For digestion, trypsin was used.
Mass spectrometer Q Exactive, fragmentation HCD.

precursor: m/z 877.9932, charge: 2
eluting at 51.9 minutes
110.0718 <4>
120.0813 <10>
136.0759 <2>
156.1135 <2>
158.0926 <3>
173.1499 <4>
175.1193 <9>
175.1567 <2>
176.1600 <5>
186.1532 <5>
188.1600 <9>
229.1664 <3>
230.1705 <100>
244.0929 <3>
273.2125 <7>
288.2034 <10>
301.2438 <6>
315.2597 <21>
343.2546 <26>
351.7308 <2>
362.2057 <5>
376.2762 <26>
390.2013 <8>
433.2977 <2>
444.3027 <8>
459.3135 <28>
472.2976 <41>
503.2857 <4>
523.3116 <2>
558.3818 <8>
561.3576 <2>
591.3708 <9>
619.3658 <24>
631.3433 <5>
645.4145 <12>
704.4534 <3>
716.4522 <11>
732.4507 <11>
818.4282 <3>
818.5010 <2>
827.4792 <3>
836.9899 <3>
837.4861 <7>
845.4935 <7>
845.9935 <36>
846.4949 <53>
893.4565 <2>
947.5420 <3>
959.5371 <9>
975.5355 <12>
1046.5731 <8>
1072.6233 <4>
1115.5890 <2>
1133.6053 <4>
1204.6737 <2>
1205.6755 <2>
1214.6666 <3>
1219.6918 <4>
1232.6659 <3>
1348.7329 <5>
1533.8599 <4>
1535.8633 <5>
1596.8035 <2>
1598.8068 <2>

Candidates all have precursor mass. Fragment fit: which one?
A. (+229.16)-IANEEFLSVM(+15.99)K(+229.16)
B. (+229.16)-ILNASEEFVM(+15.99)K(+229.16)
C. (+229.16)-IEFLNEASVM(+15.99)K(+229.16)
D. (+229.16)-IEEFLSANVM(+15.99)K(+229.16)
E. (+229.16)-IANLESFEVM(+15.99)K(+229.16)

Option: C; peptide: (+229.16)-IEFLNEASVM(+15.99)K(+229.16).

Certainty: 99%
Fragment matches: 120.08 Imm-F | 230.17 intact tag | 244.09 internal NE | 315.26 a(1) | 343.25 b(1) | 376.28 y(1) | 390.20 internal EFL | 444.30 a(2) | 459.31 y(2)-CH4SO | 472.30 b(2) | 523.31 y(2) | 558.38 y(3)-CH4SO | 591.37 a(3) | 619.37 b(3) | 645.41 y(4)-CH4SO | 704.45 a(4) | 716.45 y(5)-CH4SO | 732.45 b(4) | 818.50 a(5) | 845.49 y(6)-CH4SO | 845.99 precursor-CH4SO²⁺ | 846.49 b(5) | 947.54 a(6) | 959.54 y(7)-CH4SO | 975.54 b(6) | 1046.57 b(7) | 1072.62 y(8)-CH4SO | 1115.59 b(8)-H2O | 1133.61 b(8) | 1204.67 a(9) | 1205.68 a(9)+i | 1214.67 b(9)-H2O | 1219.69 y(9)-CH4SO | 1232.67 b(9) | 1348.73 y(10)-CH4SO